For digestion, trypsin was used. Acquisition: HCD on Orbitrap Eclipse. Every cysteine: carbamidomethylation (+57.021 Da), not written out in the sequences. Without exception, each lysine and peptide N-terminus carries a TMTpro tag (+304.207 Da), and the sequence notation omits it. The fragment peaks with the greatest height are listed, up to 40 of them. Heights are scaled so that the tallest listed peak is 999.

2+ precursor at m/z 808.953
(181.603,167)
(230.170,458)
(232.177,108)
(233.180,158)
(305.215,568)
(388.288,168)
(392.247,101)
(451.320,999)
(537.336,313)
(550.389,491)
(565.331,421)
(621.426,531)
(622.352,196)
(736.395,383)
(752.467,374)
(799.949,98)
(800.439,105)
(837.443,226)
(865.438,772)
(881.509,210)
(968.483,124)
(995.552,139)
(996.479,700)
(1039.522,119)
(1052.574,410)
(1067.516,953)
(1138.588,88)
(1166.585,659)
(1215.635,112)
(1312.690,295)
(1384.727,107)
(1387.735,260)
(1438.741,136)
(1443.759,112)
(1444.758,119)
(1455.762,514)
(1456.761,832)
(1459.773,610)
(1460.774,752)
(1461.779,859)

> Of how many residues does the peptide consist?
9 residues in total.

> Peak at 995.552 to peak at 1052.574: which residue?
The gap equals 57.022 and corresponds to glycine (G), which has a residue mass of 57.021.

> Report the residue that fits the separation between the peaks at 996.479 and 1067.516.
gap=71.037; residue=alanine (A); residue mass=71.037

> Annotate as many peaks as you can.
451.320  y(1) +K
550.389  y(2) +V
621.426  y(3) +A
752.467  y(4) +M
881.509  y(5) +E
995.552  y(6) +N
1052.574  y(7) +G
1215.635  y(8) +Y
565.331  b(2) +PY
622.352  b(3) +G
736.395  b(4) +N
865.438  b(5) +E
996.479  b(6) +M
1067.516  b(7) +A
1166.585  b(8) +V
537.336  a(2)
837.443  a(5)
968.483  a(6)
1039.522  a(7)
1138.588  a(8)
799.949  prec-H2O(2+)
800.439  prec-NH3(2+)
305.215  whole tag

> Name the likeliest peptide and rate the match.
PYGNEMAVK (near certain)

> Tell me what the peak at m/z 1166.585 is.
The peak at m/z 1166.585 comes from b(8), that is, the first 8 residues (PYGNEMAV), charge 1+.

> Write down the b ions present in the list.
b2, b3, b4, b5, b6, b7 and b8.

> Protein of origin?
Adenylosuccinate lyase (Adsl, P54822), residues 471 to 479.

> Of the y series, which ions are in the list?
y1, y2, y3, y4, y5, y6, y7 and y8.